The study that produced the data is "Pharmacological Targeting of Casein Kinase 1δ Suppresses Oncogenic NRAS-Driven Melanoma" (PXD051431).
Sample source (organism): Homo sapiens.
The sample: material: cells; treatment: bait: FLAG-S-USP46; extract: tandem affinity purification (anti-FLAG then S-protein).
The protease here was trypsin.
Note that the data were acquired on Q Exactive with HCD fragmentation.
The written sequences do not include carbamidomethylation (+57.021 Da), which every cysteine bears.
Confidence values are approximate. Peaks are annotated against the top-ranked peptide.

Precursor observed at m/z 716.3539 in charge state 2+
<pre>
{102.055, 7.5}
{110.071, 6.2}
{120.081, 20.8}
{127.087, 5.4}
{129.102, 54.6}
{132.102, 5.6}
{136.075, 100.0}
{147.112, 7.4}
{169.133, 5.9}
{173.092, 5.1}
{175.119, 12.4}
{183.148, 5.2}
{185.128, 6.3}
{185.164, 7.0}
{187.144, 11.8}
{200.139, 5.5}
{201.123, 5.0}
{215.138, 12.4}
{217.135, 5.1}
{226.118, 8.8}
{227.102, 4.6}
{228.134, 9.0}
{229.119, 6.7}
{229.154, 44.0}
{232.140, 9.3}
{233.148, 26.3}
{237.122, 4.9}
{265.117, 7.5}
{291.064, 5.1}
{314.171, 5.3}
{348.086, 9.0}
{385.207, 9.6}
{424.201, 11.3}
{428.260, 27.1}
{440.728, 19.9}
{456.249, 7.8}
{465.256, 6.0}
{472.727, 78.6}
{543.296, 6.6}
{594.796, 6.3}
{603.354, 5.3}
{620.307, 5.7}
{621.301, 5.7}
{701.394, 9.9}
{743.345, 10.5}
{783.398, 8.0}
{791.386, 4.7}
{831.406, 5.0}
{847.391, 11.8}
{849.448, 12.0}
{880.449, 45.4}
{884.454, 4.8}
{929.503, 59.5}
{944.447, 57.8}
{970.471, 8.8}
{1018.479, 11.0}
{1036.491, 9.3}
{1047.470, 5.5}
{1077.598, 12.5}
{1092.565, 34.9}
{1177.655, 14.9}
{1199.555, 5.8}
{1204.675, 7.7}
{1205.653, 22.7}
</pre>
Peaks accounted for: 132.10 y_1; 233.15 y_2; 791.39 b_7; 1036.49 b_10; 1199.56 b_11; 215.14 y_2-H2O; 1018.48 b_10-H2O; 102.06 E immonium; 120.08 F immonium; 136.08 Y immonium
Candidate peptides: {"KIEFDSASGTYTL": "80%", "other": "20%"}
Precursor neutral mass: 1430.693 Da